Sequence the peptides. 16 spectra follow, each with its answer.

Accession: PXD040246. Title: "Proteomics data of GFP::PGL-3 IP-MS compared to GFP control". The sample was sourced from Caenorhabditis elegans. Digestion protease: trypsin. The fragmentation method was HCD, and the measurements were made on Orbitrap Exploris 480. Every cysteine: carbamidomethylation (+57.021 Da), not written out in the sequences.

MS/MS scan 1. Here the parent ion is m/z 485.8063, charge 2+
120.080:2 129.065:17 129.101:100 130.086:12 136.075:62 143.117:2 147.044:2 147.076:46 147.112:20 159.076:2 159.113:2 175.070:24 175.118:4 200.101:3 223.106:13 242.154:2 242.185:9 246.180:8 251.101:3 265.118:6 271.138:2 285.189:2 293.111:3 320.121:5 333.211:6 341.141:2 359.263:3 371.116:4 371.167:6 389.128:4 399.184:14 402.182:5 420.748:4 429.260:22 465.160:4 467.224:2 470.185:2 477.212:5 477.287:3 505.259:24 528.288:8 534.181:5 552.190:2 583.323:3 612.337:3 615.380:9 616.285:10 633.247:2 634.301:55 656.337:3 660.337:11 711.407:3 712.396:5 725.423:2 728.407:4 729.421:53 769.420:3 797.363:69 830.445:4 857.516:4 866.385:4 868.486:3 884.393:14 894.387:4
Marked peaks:
mz,ion
147.112,y1
246.180,y2
359.263,y3
615.380,y6
729.421,y7
857.516,y8
429.260,y8^2
242.185,b2
612.337,b6
725.423,b7
129.101,y1-H2O
130.086,y1-NH3
712.396,y7-NH3
420.748,y8-NH3^2
477.287,prec-NH3^2
371.167,NGAQ internal
Sequence: LKNGAQIVK (99%)
Precursor error: +1.0 ppm
Protein match: Fatty acid synthase (fasn-1, P91871)
Location: 1211-1219
Taxon: Caenorhabditis elegans
Precursor neutral mass: 969.598 Da
Order not shown by the fragments: G4-Q6

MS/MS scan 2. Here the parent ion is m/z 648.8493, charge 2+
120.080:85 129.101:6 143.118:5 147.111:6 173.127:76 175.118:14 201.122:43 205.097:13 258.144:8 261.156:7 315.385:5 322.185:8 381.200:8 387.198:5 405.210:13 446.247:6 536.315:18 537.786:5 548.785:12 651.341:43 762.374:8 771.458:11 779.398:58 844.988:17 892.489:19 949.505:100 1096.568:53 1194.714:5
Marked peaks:
mz,ion
175.118,y1
322.185,y2
536.315,y4
651.341,y5
779.398,y6
892.489,y7
949.505,y8
1096.568,y9
548.785,y9^2
201.122,b2
405.210,b4
762.374,y6-NH3
381.200,y6-H2O^2
387.198,b4-H2O
173.127,a2
205.097,FG internal
261.156,LF internal
120.080,imm F
Sequence: SLFGLQDTIFR (99%)
Precursor error: -2.6 ppm
Protein match: FANCD2 (fcd-2, Q9U2H4)
Location: 155-165
Taxon: Caenorhabditis elegans
Precursor neutral mass: 1295.684 Da
Order not shown by the fragments: S1-L2, T8-I9

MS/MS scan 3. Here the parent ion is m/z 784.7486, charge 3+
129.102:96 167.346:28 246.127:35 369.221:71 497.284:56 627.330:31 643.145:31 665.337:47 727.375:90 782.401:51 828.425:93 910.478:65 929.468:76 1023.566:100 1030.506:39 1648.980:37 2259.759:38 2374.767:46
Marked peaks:
mz,ion
369.221,y3
497.284,y4
727.375,y6
828.425,y7
929.468,y8
1030.506,y9
665.337,y12^2
910.478,b8
1023.566,b9
Sequence: KIPEDVVELPTTTTTTEQPPR (90%)
Precursor error: +0.8 ppm
Protein match: DZF domain-containing protein (zfr-1, E9RKC7)
Location: 460-480
Taxon: Caenorhabditis elegans
Precursor neutral mass: 2351.224 Da
Order not shown by the fragments: K1-E8, P10-T12, T16-E17, P19-R21

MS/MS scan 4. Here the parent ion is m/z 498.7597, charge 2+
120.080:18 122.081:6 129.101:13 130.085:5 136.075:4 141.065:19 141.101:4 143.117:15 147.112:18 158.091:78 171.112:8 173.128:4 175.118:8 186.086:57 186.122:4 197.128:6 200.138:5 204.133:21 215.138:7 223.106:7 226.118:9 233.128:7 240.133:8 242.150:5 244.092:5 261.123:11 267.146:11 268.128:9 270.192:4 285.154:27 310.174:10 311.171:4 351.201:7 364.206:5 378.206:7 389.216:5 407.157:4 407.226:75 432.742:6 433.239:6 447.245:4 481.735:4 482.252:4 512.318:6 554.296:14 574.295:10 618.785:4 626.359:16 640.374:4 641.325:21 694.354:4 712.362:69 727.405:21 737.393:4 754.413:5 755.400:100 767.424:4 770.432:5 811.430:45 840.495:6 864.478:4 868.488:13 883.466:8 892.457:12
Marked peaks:
mz,ion
147.112,y1
310.174,y2
407.226,y3
554.296,y4
641.325,y5
712.362,y6
811.430,y7
186.086,b2
285.154,b3
129.101,y1-H2O
130.085,y1-NH3
389.216,y3-H2O
694.354,y6-H2O
267.146,b3-H2O
268.128,b3-NH3
158.091,a2
143.117,AV-CO internal
171.112,AV internal
233.128,PY-CO internal
242.150,AVA internal
261.123,PY internal
120.080,imm F
136.075,imm Y
Sequence: NAVASFPYK (99%)
Precursor error: -2.8 ppm
Protein match: Dauer abnormal formation protein 25 (daf-25, Q9N3Q8)
Location: 270-278
Taxon: Caenorhabditis elegans
Precursor neutral mass: 995.505 Da
Order not shown by the fragments: N1-A2

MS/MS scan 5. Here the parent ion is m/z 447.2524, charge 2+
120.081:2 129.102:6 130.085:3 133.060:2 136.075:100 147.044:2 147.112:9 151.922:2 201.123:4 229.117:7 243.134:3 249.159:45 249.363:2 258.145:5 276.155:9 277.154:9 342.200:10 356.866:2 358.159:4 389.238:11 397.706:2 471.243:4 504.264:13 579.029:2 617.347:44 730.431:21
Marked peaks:
mz,ion
147.112,y1
276.155,y2
389.238,y3
504.264,y4
617.347,y5
730.431,y6
277.154,b2
129.102,y1-H2O
130.085,y1-NH3
258.145,y2-H2O
249.159,a2
201.123,ID-CO internal
229.117,ID internal
243.134,LE internal
342.200,LID internal
358.159,DLE internal
471.243,IDLE internal
136.075,imm Y
Sequence: YLIDLEK (99%)
Precursor error: -0.4 ppm
Protein match: Nuclear hormone receptor family member nhr-34 (nhr-34, Q21006)
Location: 313-319
Taxon: Caenorhabditis elegans
Precursor neutral mass: 892.490 Da
Order not shown by the fragments: none

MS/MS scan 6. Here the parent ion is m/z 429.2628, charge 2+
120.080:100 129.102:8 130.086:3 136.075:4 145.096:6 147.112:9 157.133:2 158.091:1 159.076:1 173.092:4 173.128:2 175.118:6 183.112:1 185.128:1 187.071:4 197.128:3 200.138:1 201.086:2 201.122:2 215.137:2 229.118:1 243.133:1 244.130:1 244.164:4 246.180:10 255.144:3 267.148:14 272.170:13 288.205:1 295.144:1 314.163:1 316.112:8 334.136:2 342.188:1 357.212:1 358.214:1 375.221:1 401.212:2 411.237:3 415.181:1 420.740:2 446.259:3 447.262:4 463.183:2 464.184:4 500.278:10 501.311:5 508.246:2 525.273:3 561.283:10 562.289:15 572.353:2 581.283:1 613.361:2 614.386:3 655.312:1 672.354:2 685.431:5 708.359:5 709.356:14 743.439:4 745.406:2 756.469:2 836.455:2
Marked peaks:
mz,ion
175.118,y1
288.205,y2
501.311,y4
614.386,y5
685.431,y6
756.469,y7
173.092,b2
244.130,b3
357.212,b4
158.091,y1-NH3
145.096,a2
Sequence: TAAINVLR (90%)
Precursor error: -2.3 ppm
Protein match: Meiotic spindle formation protein mei-1 (mei-1, P34808)
Location: 407-414
Taxon: Caenorhabditis elegans
Precursor neutral mass: 856.511 Da
Order not shown by the fragments: N5-V6

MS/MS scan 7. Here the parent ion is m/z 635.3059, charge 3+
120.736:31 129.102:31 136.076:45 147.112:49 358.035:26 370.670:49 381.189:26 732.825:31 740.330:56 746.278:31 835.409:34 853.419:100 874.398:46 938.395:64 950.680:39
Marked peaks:
mz,ion
147.112,y1
938.395,y8
874.398,y15^2
381.189,b4
740.330,b7
370.670,b7^2
853.419,b8
835.409,b8-H2O
129.102,a2
Sequence: VGHSPFDILNDCM[Oxidation]AALK (90%)
Precursor error: -0.5 ppm
Protein match: Mitochondrial import receptor subunit tomm-70 (tomm-70, Q02335)
Location: 97-113
Taxon: Caenorhabditis elegans
Precursor neutral mass: 1902.896 Da
Order not shown by the fragments: V1-G2, H3-S4, P5-D7, N10-L16

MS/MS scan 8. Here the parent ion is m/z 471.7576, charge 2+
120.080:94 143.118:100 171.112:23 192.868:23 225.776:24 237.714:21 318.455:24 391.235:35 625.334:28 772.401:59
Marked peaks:
mz,ion
391.235,y3
625.334,y5
772.401,y6
171.112,b2
143.118,a2
120.080,imm F
Sequence: GLFFSPFK (90%)
Precursor error: -0.5 ppm
Protein match: Transcription factor efl-2 (efl-2, A5HWA8)
Location: 299-306
Taxon: Caenorhabditis elegans
Precursor neutral mass: 941.501 Da
Order not shown by the fragments: G1-L2, F4-S5, P6-K8

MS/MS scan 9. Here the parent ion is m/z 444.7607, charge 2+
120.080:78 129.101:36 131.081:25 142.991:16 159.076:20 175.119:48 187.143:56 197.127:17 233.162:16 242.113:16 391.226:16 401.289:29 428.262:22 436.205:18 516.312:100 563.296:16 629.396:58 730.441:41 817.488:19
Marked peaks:
mz,ion
175.119,y1
401.289,y3
516.312,y4
629.396,y5
730.441,y6
159.076,b2
242.113,b3-H2O
131.081,a2
Sequence: ASTLDLLR (99%)
Precursor error: -0.9 ppm
Protein match: NOmpA Homolog (Drosophila nompA: no mechanoreceptor potential A) (noah-1, Q8T3B7)
Location: 992-999
Taxon: Caenorhabditis elegans
Precursor neutral mass: 887.507 Da
Order not shown by the fragments: A1-S2

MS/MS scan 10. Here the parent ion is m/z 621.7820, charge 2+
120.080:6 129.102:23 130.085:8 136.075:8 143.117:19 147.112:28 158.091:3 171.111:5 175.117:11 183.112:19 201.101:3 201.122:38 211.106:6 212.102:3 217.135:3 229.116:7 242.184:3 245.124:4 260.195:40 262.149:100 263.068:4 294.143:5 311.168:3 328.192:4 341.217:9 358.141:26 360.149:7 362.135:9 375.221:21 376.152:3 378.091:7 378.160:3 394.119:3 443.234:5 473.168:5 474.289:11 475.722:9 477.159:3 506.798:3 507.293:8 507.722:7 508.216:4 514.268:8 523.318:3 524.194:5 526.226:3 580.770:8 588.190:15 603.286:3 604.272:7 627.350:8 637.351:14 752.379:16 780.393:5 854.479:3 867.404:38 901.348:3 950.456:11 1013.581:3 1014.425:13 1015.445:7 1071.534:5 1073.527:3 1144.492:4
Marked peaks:
mz,ion
147.112,y1
260.195,y2
375.221,y3
474.289,y4
637.351,y5
752.379,y6
867.404,y7
507.722,y8^2
229.116,b2
376.152,b3
129.102,y1-H2O
130.085,y1-NH3
242.184,y2-H2O
475.722,y8-CH4SO^2
211.106,b2-H2O
358.141,b3-H2O
473.168,b4-H2O
588.190,b5-H2O
201.122,a2
263.068,M[Oxidation]D internal
362.135,VM[Oxidation]D internal
378.091,M[Oxidation]DD internal
378.160,DYV internal
394.119,DDY internal
477.159,VM[Oxidation]DD internal
136.075,imm Y
Sequence: EVM[Oxidation]DDYVDLK (99%)
Precursor error: +0.7 ppm
Protein match: Spindle-defective protein 5 (spd-5, P91349)
Location: 103-112
Taxon: Caenorhabditis elegans
Precursor neutral mass: 1241.549 Da
Order not shown by the fragments: E1-V2

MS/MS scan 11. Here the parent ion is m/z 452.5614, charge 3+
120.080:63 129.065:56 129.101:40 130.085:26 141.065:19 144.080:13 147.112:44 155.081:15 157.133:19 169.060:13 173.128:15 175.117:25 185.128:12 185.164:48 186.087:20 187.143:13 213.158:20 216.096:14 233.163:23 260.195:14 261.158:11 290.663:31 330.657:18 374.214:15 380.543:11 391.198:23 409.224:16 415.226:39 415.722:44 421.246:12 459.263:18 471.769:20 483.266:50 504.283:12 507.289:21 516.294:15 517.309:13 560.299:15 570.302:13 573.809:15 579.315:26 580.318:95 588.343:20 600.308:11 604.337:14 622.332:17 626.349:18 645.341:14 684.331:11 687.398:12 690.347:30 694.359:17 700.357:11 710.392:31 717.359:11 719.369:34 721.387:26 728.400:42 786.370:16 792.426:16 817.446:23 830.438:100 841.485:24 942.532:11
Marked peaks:
mz,ion
175.117,y1
483.266,y4
580.318,y5
290.663,y5^2
694.359,y6
261.158,b2
233.163,a2
120.080,imm F
Sequence: IFGGDATNPPNPR (90%)
Precursor error: -0.4 ppm
Protein match: SUMO-activating enzyme subunit uba-2 (uba-2, Q9NAN1)
Location: 418-430
Taxon: Caenorhabditis elegans
Precursor neutral mass: 1354.662 Da
Order not shown by the fragments: I1-F2, G3-T7, P10-P12

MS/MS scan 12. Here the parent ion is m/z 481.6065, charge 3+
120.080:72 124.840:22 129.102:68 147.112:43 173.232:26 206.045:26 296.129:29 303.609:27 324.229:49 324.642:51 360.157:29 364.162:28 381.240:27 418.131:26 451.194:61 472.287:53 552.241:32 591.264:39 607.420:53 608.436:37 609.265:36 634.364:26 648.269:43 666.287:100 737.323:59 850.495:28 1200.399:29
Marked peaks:
mz,ion
147.112,y1
364.162,y3
451.194,y4
552.241,y5
609.265,y6
666.287,y7
737.323,y8
324.229,b3
607.420,b6
129.102,y1-H2O
591.264,y6-H2O
296.129,y6-H2O^2
648.269,y7-H2O
324.642,y7-H2O^2
360.157,y8-H2O^2
Sequence: LPLLIGVAGGTSCGK (99%)
Precursor error: +1.0 ppm
Protein match: Probable uridine-cytidine kinase (B0001.4, Q17413)
Location: 7-21
Taxon: Caenorhabditis elegans
Precursor neutral mass: 1441.798 Da
Order not shown by the fragments: L1-L3, L4-G6, C13-G14

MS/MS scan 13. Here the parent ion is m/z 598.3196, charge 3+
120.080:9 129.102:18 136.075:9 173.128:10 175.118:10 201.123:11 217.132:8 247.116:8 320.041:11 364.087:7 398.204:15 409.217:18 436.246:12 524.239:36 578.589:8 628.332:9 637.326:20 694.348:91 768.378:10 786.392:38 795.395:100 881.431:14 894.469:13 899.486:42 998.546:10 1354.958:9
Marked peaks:
mz,ion
175.118,y1
409.217,y3
524.239,y4
637.326,y5
694.348,y6
795.395,y7
398.204,y7^2
894.469,y8
628.332,b6
786.392,b8
899.486,b9
998.546,b10
768.378,b8-H2O
173.128,VT-CO internal
201.123,VT internal
120.080,imm F
Sequence: AKDAEITGLVTGLDSFR (98%)
Precursor error: +0.2 ppm
Protein match: Nucleolin homolog 1 (nucl-1, O45181)
Location: 564-580
Taxon: Caenorhabditis elegans
Precursor neutral mass: 1791.937 Da
Order not shown by the fragments: A1-I6, T7-G8, S15-F16

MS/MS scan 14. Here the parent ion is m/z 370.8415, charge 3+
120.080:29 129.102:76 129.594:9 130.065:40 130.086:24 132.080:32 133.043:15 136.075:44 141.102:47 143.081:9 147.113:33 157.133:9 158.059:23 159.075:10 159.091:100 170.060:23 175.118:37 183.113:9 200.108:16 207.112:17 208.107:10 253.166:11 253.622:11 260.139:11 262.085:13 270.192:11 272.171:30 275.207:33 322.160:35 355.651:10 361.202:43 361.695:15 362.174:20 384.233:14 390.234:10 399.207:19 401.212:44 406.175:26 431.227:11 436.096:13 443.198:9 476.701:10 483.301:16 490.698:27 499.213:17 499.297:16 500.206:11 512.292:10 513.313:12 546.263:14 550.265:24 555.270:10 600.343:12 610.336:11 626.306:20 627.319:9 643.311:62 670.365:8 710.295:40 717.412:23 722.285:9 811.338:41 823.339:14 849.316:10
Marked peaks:
mz,ion
147.113,y1
275.207,y2
390.234,y3
550.265,y4
710.295,y5
355.651,y5^2
811.338,y6
406.175,y6^2
499.213,y7^2
129.102,y1-H2O
130.086,y1-NH3
129.594,y2-NH3^2
490.698,y7-NH3^2
436.096,CCD internal
133.043,imm C(cam)
159.091,imm W
Sequence: IWTCCDKK (99%)
Precursor error: +2.6 ppm
Protein match: Cysteine and histidine-rich domain-containing protein 1 (chp-1, G5EEI8)
Location: 43-50
Taxon: Caenorhabditis elegans
Precursor neutral mass: 1109.503 Da
Order not shown by the fragments: none

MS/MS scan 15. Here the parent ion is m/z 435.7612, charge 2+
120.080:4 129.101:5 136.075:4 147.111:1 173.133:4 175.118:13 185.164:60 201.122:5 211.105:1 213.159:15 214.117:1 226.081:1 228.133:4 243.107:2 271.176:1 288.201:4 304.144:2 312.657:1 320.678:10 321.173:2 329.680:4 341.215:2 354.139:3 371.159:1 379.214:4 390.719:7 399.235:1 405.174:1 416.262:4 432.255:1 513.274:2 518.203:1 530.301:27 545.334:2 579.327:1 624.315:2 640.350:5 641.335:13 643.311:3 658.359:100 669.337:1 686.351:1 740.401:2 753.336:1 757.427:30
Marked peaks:
mz,ion
175.118,y1
288.201,y2
416.262,y3
530.301,y4
658.359,y5
329.680,y5^2
757.427,y6
379.214,y6^2
213.159,b2
341.215,b3
271.176,y2-NH3
399.235,y3-NH3
513.274,y4-NH3
641.335,y5-NH3
321.173,y5-NH3^2
740.401,y6-NH3
185.164,a2
228.133,VQ internal
243.107,QN internal
Sequence: IVQNQIR (99%)
Precursor error: -0.5 ppm
Protein match: Protein npp-24 (npp-24, Q09372)
Location: 308-314
Taxon: Caenorhabditis elegans
Precursor neutral mass: 869.508 Da
Order not shown by the fragments: none

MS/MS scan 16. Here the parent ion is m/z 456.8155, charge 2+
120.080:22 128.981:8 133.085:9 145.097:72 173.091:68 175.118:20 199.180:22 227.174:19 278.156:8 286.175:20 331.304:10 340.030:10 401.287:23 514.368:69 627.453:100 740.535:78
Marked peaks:
mz,ion
175.118,y1
401.287,y3
514.368,y4
627.453,y5
740.535,y6
173.091,b2
286.175,b3
145.097,a2
199.180,IL-CO internal
227.174,IL internal
Sequence: TAILLILR (99%)
Precursor error: -0.4 ppm
Protein match: Enhanced Nuclear RnaI (RNAi), T. Duchaine (enri-2, Q22725)
Location: 48-55
Taxon: Caenorhabditis elegans
Precursor neutral mass: 911.616 Da
Order not shown by the fragments: T1-A2